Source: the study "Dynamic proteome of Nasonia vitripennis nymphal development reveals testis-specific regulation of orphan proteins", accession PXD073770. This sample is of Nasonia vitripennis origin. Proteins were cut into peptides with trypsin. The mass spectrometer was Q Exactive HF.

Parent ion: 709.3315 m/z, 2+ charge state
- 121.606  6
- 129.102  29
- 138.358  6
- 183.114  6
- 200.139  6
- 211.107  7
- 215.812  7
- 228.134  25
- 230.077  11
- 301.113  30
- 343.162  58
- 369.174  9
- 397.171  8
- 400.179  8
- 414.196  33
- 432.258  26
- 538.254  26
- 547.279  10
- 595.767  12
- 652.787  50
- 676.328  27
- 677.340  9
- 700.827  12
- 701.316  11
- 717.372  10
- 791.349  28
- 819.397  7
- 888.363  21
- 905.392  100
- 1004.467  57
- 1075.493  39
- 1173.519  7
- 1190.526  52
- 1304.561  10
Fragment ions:
| m/z | ion |
|---|---|
| 432.258 | y3+ |
| 547.279 | y4+ |
| 676.328 | y5+ |
| 791.349 | y6+ |
| 905.392 | y7+ |
| 1004.467 | y8+ |
| 1075.493 | y9+ |
| 538.254 | y9++ |
| 1190.526 | y10+ |
| 595.767 | y10++ |
| 1304.561 | y11+ |
| 652.787 | y11++ |
| 228.134 | b2+ |
| 343.162 | b3+ |
| 414.196 | b4+ |
| 129.102 | y1-H2O+ |
| 888.363 | y7-NH3+ |
| 1173.519 | y10-NH3+ |
| 211.107 | b2-NH3+ |
| 397.171 | b4-NH3+ |
| 200.139 | a2+ |
| 700.827 | precursor-NH3++ |
| 230.077 | internal-ND |
| 301.113 | internal-NDA |
| 400.179 | internal-NDAV |
Ranked matches:
#1 INDAVNDEDREK [almost certain]
Formula: C56H92N18O25 | Explained intensity: 91% | Bonds covered: 9 of 11 | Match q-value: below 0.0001 | Precursor neutral mass: 1416.648 Da